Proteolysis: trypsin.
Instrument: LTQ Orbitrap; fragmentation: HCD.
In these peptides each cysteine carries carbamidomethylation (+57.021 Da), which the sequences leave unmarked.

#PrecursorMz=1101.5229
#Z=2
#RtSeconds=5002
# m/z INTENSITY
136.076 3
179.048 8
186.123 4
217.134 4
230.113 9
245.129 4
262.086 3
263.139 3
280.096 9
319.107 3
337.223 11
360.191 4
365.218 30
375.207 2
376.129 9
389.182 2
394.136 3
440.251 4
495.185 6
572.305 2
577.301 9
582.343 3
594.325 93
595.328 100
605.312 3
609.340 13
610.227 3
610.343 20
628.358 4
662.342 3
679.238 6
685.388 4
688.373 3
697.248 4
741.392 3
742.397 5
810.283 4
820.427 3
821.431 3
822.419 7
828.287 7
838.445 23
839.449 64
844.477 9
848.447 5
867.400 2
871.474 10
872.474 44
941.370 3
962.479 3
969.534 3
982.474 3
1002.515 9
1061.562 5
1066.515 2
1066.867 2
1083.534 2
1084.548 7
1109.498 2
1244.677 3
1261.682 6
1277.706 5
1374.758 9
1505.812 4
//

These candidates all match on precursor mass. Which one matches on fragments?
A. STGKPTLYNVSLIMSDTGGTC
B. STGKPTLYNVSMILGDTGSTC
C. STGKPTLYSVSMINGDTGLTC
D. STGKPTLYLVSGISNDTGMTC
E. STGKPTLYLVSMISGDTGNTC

A, namely STGKPTLYNVSLIMSDTGGTC.

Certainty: 99%
Fragment annotation: 136.076 -> immonium Y, 179.048 -> y1, 262.086 -> y2-18, 280.096 -> y2, 319.107 -> y3-18, 376.129 -> y4-18, 394.136 -> y4, 495.185 -> y5, 572.305 -> b6, 679.238 -> y7-18, 685.388 -> b7, 697.248 -> y7, 810.283 -> y8-18, 828.287 -> y8, 848.447 -> b8, 941.370 -> y9, 962.479 -> b9, 1061.562 -> b10, 1261.682 -> b12, 1374.758 -> b13, 1505.812 -> b14